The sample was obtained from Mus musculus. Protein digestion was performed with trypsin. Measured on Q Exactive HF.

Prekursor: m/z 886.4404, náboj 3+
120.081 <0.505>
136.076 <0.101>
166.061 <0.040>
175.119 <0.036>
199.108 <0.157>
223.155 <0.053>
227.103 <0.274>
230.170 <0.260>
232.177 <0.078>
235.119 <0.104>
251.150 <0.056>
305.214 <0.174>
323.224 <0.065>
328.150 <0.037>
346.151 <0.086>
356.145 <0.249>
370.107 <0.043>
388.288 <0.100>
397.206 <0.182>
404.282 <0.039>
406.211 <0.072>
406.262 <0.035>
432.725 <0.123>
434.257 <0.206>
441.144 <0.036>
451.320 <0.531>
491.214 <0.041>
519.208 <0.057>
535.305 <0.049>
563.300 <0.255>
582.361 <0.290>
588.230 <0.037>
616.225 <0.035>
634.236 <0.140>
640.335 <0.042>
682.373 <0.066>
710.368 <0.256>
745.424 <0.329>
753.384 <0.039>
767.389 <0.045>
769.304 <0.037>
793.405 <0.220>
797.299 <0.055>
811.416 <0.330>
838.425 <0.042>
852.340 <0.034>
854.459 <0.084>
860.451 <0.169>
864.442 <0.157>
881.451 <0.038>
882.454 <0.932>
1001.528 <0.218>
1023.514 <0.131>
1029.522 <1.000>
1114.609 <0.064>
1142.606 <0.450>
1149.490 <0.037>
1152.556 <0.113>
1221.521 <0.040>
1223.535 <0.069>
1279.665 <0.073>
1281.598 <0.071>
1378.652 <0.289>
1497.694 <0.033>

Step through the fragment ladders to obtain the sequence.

The neutral mass is 2656.299 Da for the 3+ precursor at m/z 886.4404.

Here is the y series, read from the C-terminus and starting from water plus a proton (19.018):
y1 451.320: +432.302 = K(+304.21)
y2 582.361: +131.041 = M
y3 745.424: +163.063 = Y
y4 860.451: +115.027 = D
y5 1023.514: +163.063 = Y
y6 1152.556: +129.042 = E
y7 1281.598: +129.042 = E
y8 1378.652: +97.054 = P
Gap from the last y ion to MH+: 1278.65 = residues not identified by this step

From a start of one proton (1.007), the b ions read from the N-terminal end:
b1 434.257: +433.250 = E with the terminal +304.21
b2 563.300: +129.043 = E
b3 710.368: +147.068 = F
b4 811.416: +101.048 = T
b5 882.454: +71.038 = A
b6 1029.522: +147.068 = F
b7 1142.606: +113.084 = L/I
b8 1279.665: +137.059 = H

This spectrum was matched to (tmtpro)-EEFTAFLHPEEYDYMK(tmtpro), which has a computed mass of 2656.302 Da. The masses do not tell L from I, so that choice is not read from the ladders.

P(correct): 0.99
Fragment annotation:
mz,ion
451.320,y1
582.361,y2
745.424,y3
860.451,y4
1023.514,y5
1152.556,y6
1281.598,y7
1378.652,y8
434.257,b1
563.300,b2
710.368,b3
811.416,b4
882.454,b5
1029.522,b6
1142.606,b7
1279.665,b8
640.335,b8^2
753.384,b10^2
1497.694,y9-18
793.405,b4-18
864.442,b5-18
406.262,a1
535.305,a2
682.373,a3
854.459,a5
1001.528,a6
1114.609,a7
199.108,internal PE-28
223.155,internal LH-28
227.103,internal PE
235.119,internal HP
251.150,internal LH
356.145,internal PEE
519.208,internal PEEY
634.236,internal PEEYD
797.299,internal PEEYDY
120.081,Imm-F
136.076,Imm-Y
305.214,intact tag